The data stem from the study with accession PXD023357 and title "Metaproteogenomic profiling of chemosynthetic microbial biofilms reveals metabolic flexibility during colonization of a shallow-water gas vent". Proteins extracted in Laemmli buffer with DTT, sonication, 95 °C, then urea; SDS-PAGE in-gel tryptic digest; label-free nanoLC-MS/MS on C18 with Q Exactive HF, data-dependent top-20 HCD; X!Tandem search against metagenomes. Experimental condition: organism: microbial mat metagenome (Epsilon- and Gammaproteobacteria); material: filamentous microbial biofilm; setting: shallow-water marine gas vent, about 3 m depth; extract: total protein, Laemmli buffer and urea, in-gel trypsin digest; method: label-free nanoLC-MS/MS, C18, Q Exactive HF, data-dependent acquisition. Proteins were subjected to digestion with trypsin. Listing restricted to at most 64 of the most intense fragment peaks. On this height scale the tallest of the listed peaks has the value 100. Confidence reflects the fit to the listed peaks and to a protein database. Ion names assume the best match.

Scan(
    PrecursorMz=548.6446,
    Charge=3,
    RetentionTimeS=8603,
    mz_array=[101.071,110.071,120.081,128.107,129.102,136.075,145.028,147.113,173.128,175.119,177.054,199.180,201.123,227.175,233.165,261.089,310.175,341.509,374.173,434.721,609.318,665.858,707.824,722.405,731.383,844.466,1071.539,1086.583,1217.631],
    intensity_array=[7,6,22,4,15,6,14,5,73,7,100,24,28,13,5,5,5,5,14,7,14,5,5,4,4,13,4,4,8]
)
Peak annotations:
- y1, 147.113
- y2, 310.175
- y6, 731.383
- y7, 844.466
- y9, 1086.583
- y10, 1217.631
- y10^2+, 609.318
- y11^2+, 665.858
- y12^2+, 722.405
- b2, 201.123
- y1-18, 129.102
- a2, 173.128
- int(II-28), 199.180
- int(II), 227.175
- int(ME), 261.089
- int(IME), 374.173
- immonium H, 110.071
- immonium Y, 136.075
Proposed peptide: TVIIMELIHNVAYK [high, 99%]
Elemental formula: C76H126N18O20S | Precursor mass error: +0.2 ppm | Share of listed intensity explained: 58% | Backbone bonds with an ion: 8 of 13 | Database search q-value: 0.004 | Order not fixed by the main ion series: T1-V2, E6-L7, H9-A12